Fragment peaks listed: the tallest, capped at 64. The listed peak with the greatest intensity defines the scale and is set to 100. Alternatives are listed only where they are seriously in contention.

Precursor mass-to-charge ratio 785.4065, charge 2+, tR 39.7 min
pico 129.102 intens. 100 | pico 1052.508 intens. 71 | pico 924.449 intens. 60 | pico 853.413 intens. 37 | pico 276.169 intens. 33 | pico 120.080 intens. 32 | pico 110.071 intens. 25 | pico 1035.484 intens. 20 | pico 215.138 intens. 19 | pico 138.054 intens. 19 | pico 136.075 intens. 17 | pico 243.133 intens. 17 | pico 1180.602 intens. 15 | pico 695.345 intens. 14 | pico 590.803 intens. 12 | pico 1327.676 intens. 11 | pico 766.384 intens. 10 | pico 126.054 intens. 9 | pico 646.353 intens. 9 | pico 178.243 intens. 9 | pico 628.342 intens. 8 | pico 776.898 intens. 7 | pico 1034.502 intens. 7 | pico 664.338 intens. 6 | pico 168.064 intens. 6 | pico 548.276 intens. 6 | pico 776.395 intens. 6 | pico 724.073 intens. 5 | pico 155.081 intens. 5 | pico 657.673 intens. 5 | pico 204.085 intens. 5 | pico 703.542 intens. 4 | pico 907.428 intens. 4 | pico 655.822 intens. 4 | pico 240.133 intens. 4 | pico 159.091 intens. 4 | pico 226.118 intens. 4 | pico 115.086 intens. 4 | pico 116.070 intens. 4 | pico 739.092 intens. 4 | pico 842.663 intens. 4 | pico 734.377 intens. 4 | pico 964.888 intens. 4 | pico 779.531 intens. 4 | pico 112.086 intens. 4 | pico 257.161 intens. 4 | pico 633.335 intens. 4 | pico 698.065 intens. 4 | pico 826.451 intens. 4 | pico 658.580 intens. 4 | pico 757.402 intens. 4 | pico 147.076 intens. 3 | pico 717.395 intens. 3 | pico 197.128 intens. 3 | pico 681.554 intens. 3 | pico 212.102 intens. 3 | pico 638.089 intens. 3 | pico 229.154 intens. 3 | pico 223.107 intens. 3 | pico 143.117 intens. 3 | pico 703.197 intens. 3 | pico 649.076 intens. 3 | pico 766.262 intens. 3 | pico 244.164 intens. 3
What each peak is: 147.076 y1 +Q, 548.276 y5, 695.345 y6 +F, 766.384 y7 +A, 853.413 y8 +S, 924.449 y9 +A, 1052.508 y10 +Q, 1180.602 y11 +K, 590.803 y11^2+, 1327.676 y12 +F, 664.338 y12^2+, 243.133 b2 +EI, 646.353 b5 +FKQ, 717.395 b6 +A, 633.335 b11^2+, 907.428 y9-17, 1034.502 y10-18, 1035.484 y10-17, 655.822 y12-17^2+, 628.342 b5-18, 215.138 a2, 776.395 prec-18^2+, 257.161 int. KQ, 276.169 int. FK, 112.086 immonium R-17, 120.080 immonium F, 776.898 prec-18^2+ iso1
Interpretation: EIFKQASAFSRASQ
Est. probability: 0.99
Precursor error: +2.4 ppm
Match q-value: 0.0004
Protein's organism: Homo sapiens
Order taken from the database: E1-I2, S10-R11, A12-S13

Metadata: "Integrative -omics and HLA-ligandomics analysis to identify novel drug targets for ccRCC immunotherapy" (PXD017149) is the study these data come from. The sample was taken from Homo sapiens. Conditions of this sample: material: tumor tissue; clinical group: clear cell renal cell carcinoma; extract: HLA class II peptides (Tü39 and L243 immunoprecipitation). The peptides were measured without protease digestion. Instrument = LTQ Orbitrap; fragmentation = HCD.